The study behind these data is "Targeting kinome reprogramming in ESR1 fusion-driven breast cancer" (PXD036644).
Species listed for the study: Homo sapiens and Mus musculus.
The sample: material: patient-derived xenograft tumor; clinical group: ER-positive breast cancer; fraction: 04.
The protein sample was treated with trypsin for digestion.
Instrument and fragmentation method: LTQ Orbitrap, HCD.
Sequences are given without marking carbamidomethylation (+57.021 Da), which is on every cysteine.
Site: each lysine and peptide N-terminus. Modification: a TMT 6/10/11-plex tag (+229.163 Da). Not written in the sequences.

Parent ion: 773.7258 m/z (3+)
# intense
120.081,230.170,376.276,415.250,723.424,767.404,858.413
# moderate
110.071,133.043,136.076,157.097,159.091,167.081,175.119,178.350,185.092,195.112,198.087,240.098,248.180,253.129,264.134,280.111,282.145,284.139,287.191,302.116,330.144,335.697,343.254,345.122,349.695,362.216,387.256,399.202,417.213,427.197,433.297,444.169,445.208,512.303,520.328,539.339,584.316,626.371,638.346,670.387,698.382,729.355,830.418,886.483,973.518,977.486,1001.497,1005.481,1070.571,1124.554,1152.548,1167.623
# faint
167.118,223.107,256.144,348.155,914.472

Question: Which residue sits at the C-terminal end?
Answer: Lysine, i.e. K.

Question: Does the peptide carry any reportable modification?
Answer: None to report.

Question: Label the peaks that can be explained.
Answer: 723.424 [y4]; 120.081 [immonium F]; 415.250 [b2]; 230.170 [intact tag]; 858.413 [b5]; 376.276 [y1]; 626.371 [y3]; 1005.481 [b6]; 698.382 [b4]; 977.486 [a6]; 830.418 [a5]; 136.076 [immonium Y]; 539.339 [y2]; 1070.571 [y7]; 387.256 [a2]; 886.483 [y5]; 185.092 [int(PS)]; 670.387 [a4]; 282.145 [int(PPS)]; 584.316 [y8++]; 1167.623 [y8]; 973.518 [y6]; 1124.554 [a7]; 264.134 [int(PPS-H2O)]; 287.191 [b1]; 330.144 [int(PSY-H2O)]; 1152.548 [b7]; 167.081 [int(PS-H2O)]; 133.043 [immonium C(cam)]; 284.139 [int(PW)]; 195.112 [int(PP)]; 362.216 [y4++]; 157.097 [int(PS-CO)]; 445.208 [int(PPSY)]; 512.303 [b3]; 444.169 [int(PWC)]; 159.091 [immonium W]; 348.155 [int(PSY)]; 167.118 [int(PP-CO)]; 256.144 [int(PW-CO)]

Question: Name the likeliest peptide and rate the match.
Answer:
  GQPWCFFPPSYPSYK: 99%

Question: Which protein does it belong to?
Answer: Lysosomal alpha-glucosidase (GAA, P10253, Homo sapiens), residues 123 to 137.

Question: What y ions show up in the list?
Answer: y1, y2, y3, y4, y5, y6, y7 and y8.